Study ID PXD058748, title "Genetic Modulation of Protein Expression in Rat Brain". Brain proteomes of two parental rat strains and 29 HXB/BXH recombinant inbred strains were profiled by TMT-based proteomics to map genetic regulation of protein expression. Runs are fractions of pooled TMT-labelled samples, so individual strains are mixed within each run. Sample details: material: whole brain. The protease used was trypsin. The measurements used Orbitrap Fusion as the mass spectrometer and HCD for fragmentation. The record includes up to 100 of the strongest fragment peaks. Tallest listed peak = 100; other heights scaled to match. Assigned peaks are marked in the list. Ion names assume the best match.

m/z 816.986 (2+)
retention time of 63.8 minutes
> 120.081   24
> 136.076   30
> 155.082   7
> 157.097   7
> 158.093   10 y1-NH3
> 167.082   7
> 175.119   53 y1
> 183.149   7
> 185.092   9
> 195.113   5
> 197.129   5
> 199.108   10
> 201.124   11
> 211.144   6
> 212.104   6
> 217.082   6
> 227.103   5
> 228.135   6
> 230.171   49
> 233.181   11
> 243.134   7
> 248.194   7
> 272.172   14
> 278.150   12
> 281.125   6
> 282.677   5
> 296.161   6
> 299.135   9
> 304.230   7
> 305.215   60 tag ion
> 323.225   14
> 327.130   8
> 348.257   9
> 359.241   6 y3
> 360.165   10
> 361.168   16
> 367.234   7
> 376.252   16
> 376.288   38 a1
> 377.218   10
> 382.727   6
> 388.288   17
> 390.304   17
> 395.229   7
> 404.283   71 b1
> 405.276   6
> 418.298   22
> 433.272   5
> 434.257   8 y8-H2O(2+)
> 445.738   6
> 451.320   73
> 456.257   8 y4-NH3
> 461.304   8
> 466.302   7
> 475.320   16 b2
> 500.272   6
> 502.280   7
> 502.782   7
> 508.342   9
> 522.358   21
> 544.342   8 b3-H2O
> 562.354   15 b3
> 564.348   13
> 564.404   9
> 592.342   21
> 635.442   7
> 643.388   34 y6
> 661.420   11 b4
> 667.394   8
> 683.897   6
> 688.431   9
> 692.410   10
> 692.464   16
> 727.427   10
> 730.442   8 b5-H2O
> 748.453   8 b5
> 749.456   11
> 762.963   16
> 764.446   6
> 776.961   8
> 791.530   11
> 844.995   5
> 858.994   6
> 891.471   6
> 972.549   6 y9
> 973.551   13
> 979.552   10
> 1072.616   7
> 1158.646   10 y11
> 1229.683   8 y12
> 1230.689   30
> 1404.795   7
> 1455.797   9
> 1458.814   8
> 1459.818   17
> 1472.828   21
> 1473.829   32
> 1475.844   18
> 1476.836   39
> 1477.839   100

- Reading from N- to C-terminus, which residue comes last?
  Residue: arginine (R).

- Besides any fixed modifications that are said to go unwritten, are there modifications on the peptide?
  Reportable modification: yes; a TMTpro tag on the N-terminus.

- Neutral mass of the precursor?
  1631.957 Da, where the mass equals 2 times (m/z − 1.00728).

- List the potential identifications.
  [+304.2071]-VASVSLEGLNLAR, 99%

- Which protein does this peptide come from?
  PTPRF interacting protein alpha 2 (Ppfia2, A0A8I6AM56), residues 689 to 701.

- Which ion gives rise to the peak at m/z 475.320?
  m/z 475.320 is labelled b2, which refers to the first 2 residues (VA), charge 1+.

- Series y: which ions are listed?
  y1, y3, y6, y9, y11 and y12.

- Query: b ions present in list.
  b1, b2, b3, b4 and b5.